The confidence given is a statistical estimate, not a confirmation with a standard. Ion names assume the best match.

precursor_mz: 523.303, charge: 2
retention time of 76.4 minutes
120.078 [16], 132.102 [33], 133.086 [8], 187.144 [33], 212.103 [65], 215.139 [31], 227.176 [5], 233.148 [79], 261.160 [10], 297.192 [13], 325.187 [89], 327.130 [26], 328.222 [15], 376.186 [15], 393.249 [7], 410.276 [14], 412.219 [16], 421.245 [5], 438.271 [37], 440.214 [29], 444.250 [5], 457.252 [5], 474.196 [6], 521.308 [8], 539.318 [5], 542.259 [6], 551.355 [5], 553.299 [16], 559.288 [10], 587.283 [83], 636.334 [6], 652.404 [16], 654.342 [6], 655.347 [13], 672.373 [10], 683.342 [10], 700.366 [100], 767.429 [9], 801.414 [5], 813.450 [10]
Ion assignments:
| m/z | ion |
|---|---|
| 132.102 | y1 +I |
| 233.148 | y2 +T |
| 261.160 | b2 +IF |
| 376.186 | b3 +D |
| 587.283 | b5 +PN |
| 700.366 | b6 +I |
| 813.450 | b7 +L |
| 215.139 | y2-H2O |
| 328.222 | y3-H2O |
| 652.404 | y6-H2O |
| 767.429 | y7-H2O |
| 683.342 | b6-NH3 |
| 559.288 | a5 |
| 672.373 | a6 |
| 212.103 | int. PN |
| 227.176 | int. IL |
| 325.187 | int. PNI |
| 327.130 | int. DPN |
| 438.271 | int. PNIL |
| 440.214 | int. DPNI |
| 474.196 | int. FDPN |
| 539.318 | int. PNILT |
Assignment: IFDPNILTI
How sure: confident, 99%
Elemental formula: C50H80N10O14
Matched intensity: 79%
Protein: Methionine synthase (MTR, Q99707)
Species: Homo sapiens
Order not fixed by the main ion series: I1-F2, P4-N5

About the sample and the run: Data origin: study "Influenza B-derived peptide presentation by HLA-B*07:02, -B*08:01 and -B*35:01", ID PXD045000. Material from Homo sapiens was analysed. The sample: strain: C1R.B*35:01; material: B-lymphoblastoid cells; genotype: transfected with HLA-B*35:01; treatment: uninfected; extract: HLA class I peptides immunopurified with W6/32 antibody; fraction: pool 9. The analysis was done without digesting the sample with a protease. The instrument used was Q Exactive.